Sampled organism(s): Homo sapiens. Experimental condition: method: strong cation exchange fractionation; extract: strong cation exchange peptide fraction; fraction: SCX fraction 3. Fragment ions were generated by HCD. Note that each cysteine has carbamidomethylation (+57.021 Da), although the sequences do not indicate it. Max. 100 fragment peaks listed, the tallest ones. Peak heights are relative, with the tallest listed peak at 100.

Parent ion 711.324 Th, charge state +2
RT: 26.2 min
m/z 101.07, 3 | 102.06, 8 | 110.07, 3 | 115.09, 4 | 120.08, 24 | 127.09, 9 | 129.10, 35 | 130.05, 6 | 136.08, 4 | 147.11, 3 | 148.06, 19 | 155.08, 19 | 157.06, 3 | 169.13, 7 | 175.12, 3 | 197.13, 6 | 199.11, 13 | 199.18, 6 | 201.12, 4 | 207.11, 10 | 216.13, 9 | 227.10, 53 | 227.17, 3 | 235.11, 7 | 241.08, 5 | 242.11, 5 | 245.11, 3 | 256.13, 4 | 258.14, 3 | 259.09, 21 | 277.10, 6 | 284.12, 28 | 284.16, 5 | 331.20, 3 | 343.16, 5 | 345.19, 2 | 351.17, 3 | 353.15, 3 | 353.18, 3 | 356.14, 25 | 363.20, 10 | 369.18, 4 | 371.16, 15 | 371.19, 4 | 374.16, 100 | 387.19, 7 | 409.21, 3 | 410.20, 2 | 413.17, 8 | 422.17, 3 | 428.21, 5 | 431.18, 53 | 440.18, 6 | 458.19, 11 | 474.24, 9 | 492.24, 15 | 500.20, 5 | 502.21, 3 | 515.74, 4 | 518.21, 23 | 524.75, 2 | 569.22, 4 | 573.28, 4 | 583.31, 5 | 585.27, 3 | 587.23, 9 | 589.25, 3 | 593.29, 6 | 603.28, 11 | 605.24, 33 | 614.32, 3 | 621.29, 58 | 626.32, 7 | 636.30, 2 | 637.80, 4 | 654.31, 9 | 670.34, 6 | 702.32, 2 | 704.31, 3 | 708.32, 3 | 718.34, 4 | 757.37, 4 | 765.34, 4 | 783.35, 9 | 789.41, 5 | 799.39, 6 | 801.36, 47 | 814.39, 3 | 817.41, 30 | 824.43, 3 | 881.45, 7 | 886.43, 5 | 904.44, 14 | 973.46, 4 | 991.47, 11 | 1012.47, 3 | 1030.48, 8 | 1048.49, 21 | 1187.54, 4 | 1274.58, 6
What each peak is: 148.06 [y1], 277.10 [y2], 374.16 [y3], 431.18 [y4], 518.21 [y5], 605.24 [y6], 704.31 [y7], 801.36 [y8], 1187.54 [y11], 235.11 [b2], 363.20 [b3], 492.24 [b4], 621.29 [b5], 718.34 [b6], 817.41 [b7], 409.21 [b7²⁺], 904.44 [b8], 991.47 [b9], 1048.49 [b10], 524.75 [b10²⁺], 573.28 [b11²⁺], 1274.58 [b12], 637.80 [b12²⁺], 130.05 [y1-H2O], 259.09 [y2-H2O], 356.14 [y3-H2O], 413.17 [y4-H2O], 500.20 [y5-H2O], 587.23 [y6-H2O], 783.35 [y8-H2O], 585.27 [y11-H2O²⁺], 345.19 [b3-H2O], 474.24 [b4-H2O], 603.28 [b5-H2O], 799.39 [b7-H2O], 886.43 [b8-H2O], 973.46 [b9-H2O], 1030.48 [b10-H2O], 515.74 [b10-H2O²⁺], 207.11 [a2], 593.29 [a5], 789.41 [a7], 702.32 [prec-H2O²⁺], 127.09 [int GP-CO], 155.08 [int GP], 169.13 [int PV-CO], 197.13 [int PV], 199.11 [int EP-CO], 216.13 [int SK], 227.10 [int EP], 242.11 [int SGP], 258.14 [int KE], 284.12 [int GPE], 284.16 [int PVS], 369.18 [int KEE-H2O], 371.16 [int SGPE], 371.19 [int PVSS], 387.19 [int KEE], 428.21 [int PVSSG], 102.06 [imm(E)], 120.08 [imm(F)]
Sequences that fit:
1. FSKEEPVSSGPEE (almost certain)
Modified residues: none | Molecular formula: C61H92N14O25 | Theoretical neutral mass: 1420.6358 Da | Explained intensity: 82% | Bonds covered: 11 of 12 | Taxon: Homo sapiens | Neutral mass: 1420.633 Da | Order not shown by the fragments: F1-S2